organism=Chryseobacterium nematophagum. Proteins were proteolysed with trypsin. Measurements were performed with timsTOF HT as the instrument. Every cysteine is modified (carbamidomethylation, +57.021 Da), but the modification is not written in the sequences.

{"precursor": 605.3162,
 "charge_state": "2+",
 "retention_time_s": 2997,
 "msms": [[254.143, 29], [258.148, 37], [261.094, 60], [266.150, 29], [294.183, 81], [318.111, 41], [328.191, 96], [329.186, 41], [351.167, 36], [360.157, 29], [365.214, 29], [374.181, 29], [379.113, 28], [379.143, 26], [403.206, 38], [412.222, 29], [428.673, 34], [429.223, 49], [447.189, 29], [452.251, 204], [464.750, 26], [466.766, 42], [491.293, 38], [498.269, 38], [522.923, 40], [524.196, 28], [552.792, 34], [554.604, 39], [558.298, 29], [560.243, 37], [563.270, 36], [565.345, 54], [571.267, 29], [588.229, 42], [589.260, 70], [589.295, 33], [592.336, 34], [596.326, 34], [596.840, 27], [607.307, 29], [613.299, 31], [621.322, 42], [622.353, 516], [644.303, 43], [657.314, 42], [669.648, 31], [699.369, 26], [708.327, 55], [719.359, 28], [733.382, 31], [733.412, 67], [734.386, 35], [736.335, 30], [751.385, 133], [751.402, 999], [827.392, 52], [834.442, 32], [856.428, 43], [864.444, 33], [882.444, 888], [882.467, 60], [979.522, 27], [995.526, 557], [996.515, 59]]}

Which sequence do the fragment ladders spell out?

The uncharged mass of the precursor at m/z 605.3162 (2+) is 1208.618 Da.

y ions in order from the C-terminus, measured from water plus a proton (19.018):
y2 294.183: +275.165 = perhaps F + K (order unknown)
y3 365.214: +71.031 = A
y4 452.251: +87.037 = S
y5 565.345: +113.094 = L/I
y6 622.353: +57.008 = G
y7 751.402: +129.049 = E
y8 882.444: +131.042 = M
y9 995.526: +113.082 = L/I
From the last y ion to the intact peptide (MH+): 214.10 = perhaps D + V (order unknown)

Combined: [214.10 Da]LMEGLSA[275.165 Da]. These steps give only the mass of each gap. I and L are not distinguished.

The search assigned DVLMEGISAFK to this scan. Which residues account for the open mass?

214.10: DV, 214.095 by calculation
275.165: FK, 275.163 by calculation
Total: 1208.611 Da calculated, 1208.618 Da from the precursor.

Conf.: 0.99
Peak assignments: 258.15: int(GIS); 261.09: int(ME); 294.18: y2; 318.11: int(MEG); 328.19: b3; 329.19: int(GISA); 365.21: y3; 452.25: y4; 498.27: y9²⁺; 565.35: y5; 622.35: y6; 733.38: y7-H2O; 734.39: y7-NH3; 751.40: y7; 827.39: b8-H2O; 864.44: y8-H2O; 882.44: y8; 995.53: y9